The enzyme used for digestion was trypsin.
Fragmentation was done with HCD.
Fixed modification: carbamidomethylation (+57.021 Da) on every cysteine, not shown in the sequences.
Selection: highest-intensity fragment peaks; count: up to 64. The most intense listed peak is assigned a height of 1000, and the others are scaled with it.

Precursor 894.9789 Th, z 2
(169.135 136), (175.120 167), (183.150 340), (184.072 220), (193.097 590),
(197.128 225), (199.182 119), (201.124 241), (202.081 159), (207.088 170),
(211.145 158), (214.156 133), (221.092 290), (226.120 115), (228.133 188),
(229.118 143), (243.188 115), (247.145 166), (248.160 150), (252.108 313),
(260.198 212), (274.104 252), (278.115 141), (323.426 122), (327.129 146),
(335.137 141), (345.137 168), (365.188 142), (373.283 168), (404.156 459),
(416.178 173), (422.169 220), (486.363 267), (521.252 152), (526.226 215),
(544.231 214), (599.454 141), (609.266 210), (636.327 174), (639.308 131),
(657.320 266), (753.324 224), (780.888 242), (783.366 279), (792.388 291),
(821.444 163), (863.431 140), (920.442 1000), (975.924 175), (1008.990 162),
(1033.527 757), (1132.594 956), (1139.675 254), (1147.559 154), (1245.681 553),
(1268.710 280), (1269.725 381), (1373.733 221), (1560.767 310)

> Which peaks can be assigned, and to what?
y2 260.20
y3 373.28
y4 486.36
y5 599.45
y9 1139.68
y10 1268.71
b2 221.09
b3 335.14
b4 422.17
b4-H2O 404.16
a2 193.10

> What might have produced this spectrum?
GYNSVETFEYLLLLK (confidence 99%)
Probably co-isolated: TGDAAQIVIGAGINMAMR (2+), giving y1 175.12, b3 274.10, b5 416.18, b7 657.32, y7 792.39, y8 863.43, y9 920.44, y10 1033.53, y11 1132.59, y12 1245.68